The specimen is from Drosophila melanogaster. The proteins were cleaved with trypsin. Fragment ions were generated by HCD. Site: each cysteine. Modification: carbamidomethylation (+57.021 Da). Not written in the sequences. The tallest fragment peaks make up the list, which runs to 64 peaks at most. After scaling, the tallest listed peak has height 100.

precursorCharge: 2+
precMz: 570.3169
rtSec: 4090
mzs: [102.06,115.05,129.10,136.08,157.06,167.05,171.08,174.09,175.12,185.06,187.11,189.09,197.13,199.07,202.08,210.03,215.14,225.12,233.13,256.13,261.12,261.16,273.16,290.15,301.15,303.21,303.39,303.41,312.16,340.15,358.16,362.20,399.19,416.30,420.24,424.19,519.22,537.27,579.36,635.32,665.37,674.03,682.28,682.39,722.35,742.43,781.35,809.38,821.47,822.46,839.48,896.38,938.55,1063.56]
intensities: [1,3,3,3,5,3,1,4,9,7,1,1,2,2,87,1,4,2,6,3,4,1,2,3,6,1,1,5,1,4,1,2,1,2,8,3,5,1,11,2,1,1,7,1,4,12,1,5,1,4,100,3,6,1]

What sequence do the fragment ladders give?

The neutral mass of the precursor (m/z 570.3169, 2+) is 1138.619 Da.

In the y series, reading runs from the C-terminus and begins at water plus a proton (19.018):
y1 175.12: +156.10 = R
y2 303.21: +128.09 = K
y3 416.30: +113.09 = L/I
y4 579.36: +163.06 = Y
y5 742.43: +163.07 = Y
y6 839.48: +97.05 = P
y7 938.55: +99.07 = V
Mass difference, last y ion to MH+: 201.08 = a gap that could be N + S

The b ions, taken from the N-terminus, build up from a proton (1.007):
b2 202.08: +201.07 = a gap that could be N + S
b3 301.15: +99.07 = V

These steps get as far as <201.07>VPYYLKR, leaving the gaps open. L = Leu or Ile.

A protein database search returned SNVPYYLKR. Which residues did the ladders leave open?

The gap of 201.07 is SN, calculated 201.075.
The peptide's calculated mass is 1138.613 Da.

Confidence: 99%
Peak labels:
mz,ion
839.48,y6
202.08,b2
742.43,y5
579.36,y4
175.12,y1
420.24,y6^2
185.06,b2-17
233.13,internal PY-28
301.15,b3
938.55,y7
261.12,internal PY
174.09,a2
822.46,y6-17
424.19,internal PYY
136.08,immonium Y
197.13,internal VP
416.30,y3
273.16,a3
665.37,internal PYYLK
303.21,y2
537.27,internal PYYL